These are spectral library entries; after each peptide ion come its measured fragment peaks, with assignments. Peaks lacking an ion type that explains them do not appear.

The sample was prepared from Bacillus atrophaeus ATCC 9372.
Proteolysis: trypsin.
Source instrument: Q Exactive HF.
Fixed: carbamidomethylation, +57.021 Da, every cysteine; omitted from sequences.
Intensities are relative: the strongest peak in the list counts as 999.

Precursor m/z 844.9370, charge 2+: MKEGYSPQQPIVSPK
129.102 721 y1-H2O
244.164 500 y2
260.142 350 b2
331.195 396 y3
609.264 278 b5
640.403 560 y6
993.563 999 y9
1080.591 722 y10
1300.669 482 y12
1429.735 545 y13
Probability correct: 99%

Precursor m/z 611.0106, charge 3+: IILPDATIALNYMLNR
136.075 362 Imm-Y
157.133 95 internal IA-CO
175.119 251 y1
185.128 62 internal IA
199.180 780 a2
213.087 195 internal PD
227.175 706 b2
228.134 113 internal LN
272.134 93 y2-NH3
284.123 329 internal PDA
289.161 169 y2
340.257 79 b3
385.170 205 internal PDAT
385.219 54 y3-NH3
397.206 59 internal LPDA
402.245 494 y3
409.153 55 internal NYM
498.254 169 internal PDATI
533.285 654 y4
569.294 168 internal PDATIA
623.377 60 b6
696.346 665 y5
706.419 230 b7-H2O
724.422 248 b7
793.363 206 y6-NH3
810.391 999 y6
819.489 75 b8-H2O
837.506 76 b8
906.450 158 y7-NH3
908.550 92 b9
923.474 519 y7
977.488 182 y8-NH3
994.511 654 y8
1107.596 173 y9
1208.646 107 y10
1279.688 85 y11
1394.700 81 y12
Probability correct: 99%

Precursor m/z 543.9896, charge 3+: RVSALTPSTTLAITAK
120.081 186 b2-NH3++
129.102 303 y1-H2O
130.086 67 y1-NH3
147.112 156 y1
157.097 87 internal PS-CO
167.081 83 internal PS-H2O
185.092 188 internal PS
185.127 70 internal AL
187.144 349 internal LT-CO
215.138 137 internal LT
218.149 77 y2
314.691 132 b6++
319.197 251 y3
354.215 71 b7-H2O++
386.252 71 a4
400.751 61 y8-H2O++
414.246 411 b4
432.280 128 y4
499.334 242 a5
501.793 284 y10++
503.317 314 y5
527.329 960 b5
571.310 45 internal PSTTLA
600.384 305 a6
610.367 331 b6-H2O
616.401 214 y6
628.376 999 b6
717.452 262 y7
800.481 64 y8-H2O
818.499 278 y8
895.490 46 b9-H2O
905.529 328 y9
984.565 53 y10-H2O
1002.577 276 y10
Probability correct: 99%

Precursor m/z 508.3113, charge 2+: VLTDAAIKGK
72.081 497 Imm-V
74.060 33 Imm-T
84.081 156 Imm-K-NH3
86.097 570 Imm-L/I
129.102 200 y1-H2O
147.112 39 y1
185.165 999 a2
187.107 73 y2-NH3
187.143 49 internal LT-CO
204.134 102 y2
213.160 413 b2
215.139 73 internal LT
217.081 76 internal TD
242.184 37 internal IK
258.107 56 internal DAA
288.120 44 internal TDA
314.211 56 b3
332.227 230 y3
359.157 195 internal TDAA
393.229 35 y8-H2O++
402.233 106 y8++
445.312 76 y4
449.768 110 y9-H2O++
458.775 98 y9++
499.308 63 p-H2O++
516.348 94 y5
587.384 231 y6
702.414 183 y7
803.462 593 y8
916.549 51 y9
Probability correct: 99%